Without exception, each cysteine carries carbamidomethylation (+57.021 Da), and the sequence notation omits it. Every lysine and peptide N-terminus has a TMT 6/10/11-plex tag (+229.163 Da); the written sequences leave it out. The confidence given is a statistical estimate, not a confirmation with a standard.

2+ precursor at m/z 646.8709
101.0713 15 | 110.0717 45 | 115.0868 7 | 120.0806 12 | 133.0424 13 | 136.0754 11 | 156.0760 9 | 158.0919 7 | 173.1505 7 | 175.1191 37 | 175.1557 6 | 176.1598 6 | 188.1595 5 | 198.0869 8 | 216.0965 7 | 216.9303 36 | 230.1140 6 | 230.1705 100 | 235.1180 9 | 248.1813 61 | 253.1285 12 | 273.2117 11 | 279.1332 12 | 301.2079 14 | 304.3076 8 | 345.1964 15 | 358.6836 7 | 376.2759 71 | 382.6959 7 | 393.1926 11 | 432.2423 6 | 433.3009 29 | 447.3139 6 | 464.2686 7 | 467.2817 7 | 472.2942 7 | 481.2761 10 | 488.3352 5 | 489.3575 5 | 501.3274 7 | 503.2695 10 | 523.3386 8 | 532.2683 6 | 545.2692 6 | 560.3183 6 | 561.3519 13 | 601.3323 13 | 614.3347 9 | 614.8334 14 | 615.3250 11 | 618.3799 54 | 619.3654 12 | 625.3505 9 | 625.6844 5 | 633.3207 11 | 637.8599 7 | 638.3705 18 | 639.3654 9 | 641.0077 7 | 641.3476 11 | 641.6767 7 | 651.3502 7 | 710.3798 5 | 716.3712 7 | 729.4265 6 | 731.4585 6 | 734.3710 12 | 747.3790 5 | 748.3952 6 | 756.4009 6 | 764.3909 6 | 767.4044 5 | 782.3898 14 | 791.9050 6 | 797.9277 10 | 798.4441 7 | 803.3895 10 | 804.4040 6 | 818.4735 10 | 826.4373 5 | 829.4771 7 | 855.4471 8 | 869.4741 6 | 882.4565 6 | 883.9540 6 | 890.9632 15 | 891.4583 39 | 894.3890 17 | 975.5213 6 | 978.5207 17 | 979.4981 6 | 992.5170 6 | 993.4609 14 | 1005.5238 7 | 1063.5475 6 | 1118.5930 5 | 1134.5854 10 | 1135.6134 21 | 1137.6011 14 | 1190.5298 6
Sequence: AYHYLQLR (confident)
Formula: C58[13C]4H94N15[15N]O14; Calculated mass: 1291.7240 Da; Intensity explained: 25%; Bonds covered: 6 of 7; Source protein: Cytochrome c oxidase assembly protein COX14 (Cox14, Q5XFV8); Location: 34-41; Organism: Rattus norvegicus; Observed mass: 1291.727 Da
Peak assignments: 175.1191: y1 | 829.4771: y6 | 992.5170: y7 | 301.2079: b1 | 464.2686: b2 | 601.3323: b3 | 764.3909: b4 | 382.6959: b4++ | 1005.5238: b6 | 503.2695: b6++ | 158.0919: y1-NH3 | 975.5213: y7-NH3 | 273.2117: a1 | 637.8599: precursor-H2O++ | 101.0713: immonium Q | 110.0717: immonium H | 136.0754: immonium Y | 230.1705: tag ion

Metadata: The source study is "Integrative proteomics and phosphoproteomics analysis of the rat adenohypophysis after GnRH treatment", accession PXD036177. The material is from Rattus norvegicus. Conditions of this sample: material: adenohypophysis; multiplexed conditions: negative control and GnRH (gonadorelin) treated. Peptides were produced with trypsin as the protease. The instrument was Q Exactive HF, and the fragmentation method was HCD.